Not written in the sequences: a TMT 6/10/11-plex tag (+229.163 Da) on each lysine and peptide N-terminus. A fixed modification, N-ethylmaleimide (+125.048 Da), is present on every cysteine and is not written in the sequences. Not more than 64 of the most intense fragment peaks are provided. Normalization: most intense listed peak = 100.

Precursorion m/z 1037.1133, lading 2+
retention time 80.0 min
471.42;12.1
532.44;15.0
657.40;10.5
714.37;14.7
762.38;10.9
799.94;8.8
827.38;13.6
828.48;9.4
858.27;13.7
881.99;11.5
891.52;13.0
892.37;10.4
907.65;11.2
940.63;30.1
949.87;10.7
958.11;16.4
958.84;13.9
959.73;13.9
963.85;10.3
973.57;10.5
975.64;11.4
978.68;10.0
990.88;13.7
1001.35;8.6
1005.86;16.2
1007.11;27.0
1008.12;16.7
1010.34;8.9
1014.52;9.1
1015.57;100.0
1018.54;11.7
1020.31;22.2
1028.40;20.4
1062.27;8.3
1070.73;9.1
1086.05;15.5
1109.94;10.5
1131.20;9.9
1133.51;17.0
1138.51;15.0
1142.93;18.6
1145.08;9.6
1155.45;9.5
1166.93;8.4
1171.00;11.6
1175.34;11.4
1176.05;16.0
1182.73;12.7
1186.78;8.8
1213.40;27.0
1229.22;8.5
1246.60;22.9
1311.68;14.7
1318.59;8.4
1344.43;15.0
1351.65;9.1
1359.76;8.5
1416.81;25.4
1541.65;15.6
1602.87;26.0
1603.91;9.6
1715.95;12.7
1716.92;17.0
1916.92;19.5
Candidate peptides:
- QLWGLLIEETEKR: 99%
Mods: only the fixed ones | Precursor error: +4.1 ppm | Cleavages seen: 10 of 12 | Protein: Spectrin beta chain, non-erythrocytic 1 (Sptbn1, Q62261) | Measured neutral mass: 2072.212 Da | Residues the ladder does not order: T10-E11, K12-R13
Explained peaks: 940.63 b6 | 1602.87 y11 | 1416.81 y10 | 1246.60 y8 | 1020.31 y6 | 1133.51 y7 | 1541.65 b11 | 532.44 y2 | 714.37 b4 | 1311.68 b9 | 827.38 b5 | 891.52 y5 | 1715.95 y12 | 1182.73 b8 | 471.42 b2 | 762.38 y4 | 657.40 b3 | 1603.91 y11 M+1 | 828.48 b5 M+1 | 1359.76 y9

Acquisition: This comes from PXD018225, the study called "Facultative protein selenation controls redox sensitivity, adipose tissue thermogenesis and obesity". Material from Mus musculus was analysed. Proteolytic enzyme: trypsin. Instrument = LTQ Orbitrap Velos; fragmentation = CID. Fragment m/z values are accurate only to about 0.5.